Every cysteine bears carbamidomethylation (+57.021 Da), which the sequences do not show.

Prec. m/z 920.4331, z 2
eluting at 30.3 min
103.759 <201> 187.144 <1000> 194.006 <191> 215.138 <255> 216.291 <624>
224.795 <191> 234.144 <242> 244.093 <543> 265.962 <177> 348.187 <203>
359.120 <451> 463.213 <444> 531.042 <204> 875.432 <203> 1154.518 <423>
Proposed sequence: TINEDIFDQSTLDNSK 0.90
Modified residues: none | Chemical formula: C77H122N20O32 | Precursor error: -1.0 ppm | Share of listed intensity explained: 59% | Observed mass: 1838.852 Da | Residues the ladder does not order: T1-I2, N3-L12, S15-K16
Fragment assignments:
103.759 <201>[unassigned] 187.144 <1000>[a2] 194.006 <191>[unassigned] 215.138 <255>[b2] 216.291 <624>[unassigned]
224.795 <191>[unassigned] 234.144 <242>[y2] 244.093 <543>[int NE] 265.962 <177>[unassigned] 348.187 <203>[y3]
359.120 <451>[int NED] 463.213 <444>[y4] 531.042 <204>[unassigned] 875.432 <203>[unassigned] 1154.518 <423>[unassigned]

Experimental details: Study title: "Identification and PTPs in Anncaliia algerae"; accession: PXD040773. The sample comes from Anncaliia algerae. Proteins were cut into peptides with trypsin. Recorded with HCD fragmentation (instrument: Q Exactive HF).